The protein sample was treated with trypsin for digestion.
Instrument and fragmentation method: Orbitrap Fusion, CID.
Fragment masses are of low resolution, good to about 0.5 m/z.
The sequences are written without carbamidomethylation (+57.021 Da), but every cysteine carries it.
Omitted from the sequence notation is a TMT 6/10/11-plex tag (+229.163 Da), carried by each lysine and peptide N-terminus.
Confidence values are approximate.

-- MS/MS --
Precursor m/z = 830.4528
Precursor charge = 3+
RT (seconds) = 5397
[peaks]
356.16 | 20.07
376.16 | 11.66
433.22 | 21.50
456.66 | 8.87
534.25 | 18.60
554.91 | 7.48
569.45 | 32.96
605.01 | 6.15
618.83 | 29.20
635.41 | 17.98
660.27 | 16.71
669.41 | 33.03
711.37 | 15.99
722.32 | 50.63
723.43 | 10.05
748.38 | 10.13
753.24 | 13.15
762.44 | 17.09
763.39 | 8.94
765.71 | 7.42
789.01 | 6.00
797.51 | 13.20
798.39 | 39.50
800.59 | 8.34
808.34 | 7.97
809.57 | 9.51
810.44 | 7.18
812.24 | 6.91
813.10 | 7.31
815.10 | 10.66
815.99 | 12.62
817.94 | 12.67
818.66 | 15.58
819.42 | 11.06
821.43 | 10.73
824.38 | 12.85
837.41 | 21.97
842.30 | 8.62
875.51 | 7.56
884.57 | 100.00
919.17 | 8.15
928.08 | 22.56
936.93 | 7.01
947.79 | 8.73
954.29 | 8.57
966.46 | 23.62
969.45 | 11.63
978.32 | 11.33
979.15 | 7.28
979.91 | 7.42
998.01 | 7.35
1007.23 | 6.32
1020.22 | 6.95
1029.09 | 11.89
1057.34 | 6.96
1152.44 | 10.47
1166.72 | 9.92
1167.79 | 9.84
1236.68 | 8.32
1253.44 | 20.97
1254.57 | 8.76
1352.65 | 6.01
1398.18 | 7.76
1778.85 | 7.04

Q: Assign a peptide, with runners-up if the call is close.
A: RLPDGQLQVTWEDSTTGK
Confidence: 0.99

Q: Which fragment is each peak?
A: 356.16 -> b(4)++ | 376.16 -> y(1) | 433.22 -> y(2) | 534.25 -> y(3) | 569.45 -> b(8)++ | 618.83 -> b(9)++ | 635.41 -> y(4) | 660.27 -> b(10)-H2O++ | 669.41 -> b(10)++ | 711.37 -> b(4) | 722.32 -> y(5) | 723.43 -> y(5) isotope | 762.44 -> b(11)++ | 797.51 -> y(12)++ | 817.94 -> b(12)-H2O++ | 824.38 -> prec-H2O+++ | 837.41 -> y(6) | 875.51 -> b(13)-H2O++ | 884.57 -> b(13)++ | 928.08 -> b(14)++ | 947.79 -> y(15)++ | 966.46 -> y(7) | 969.45 -> b(15)-H2O++ | 978.32 -> b(15)++ | 1029.09 -> b(16)++ | 1057.34 -> b(17)++ | 1152.44 -> y(8) | 1236.68 -> b(9) | 1253.44 -> y(9) | 1254.57 -> y(9) isotope | 1352.65 -> y(10) | 1778.85 -> y(14)

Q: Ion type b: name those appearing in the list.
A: b4, b8, b9, b10, b11, b13, b14, b15, b16 and b17.

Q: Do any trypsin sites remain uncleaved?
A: The enzyme failed to cut after R1, giving a count of 1.

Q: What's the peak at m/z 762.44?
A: mz=762.44; ion=b(11)++; description=the first 11 residues (RLPDGQLQVTW), charge 2+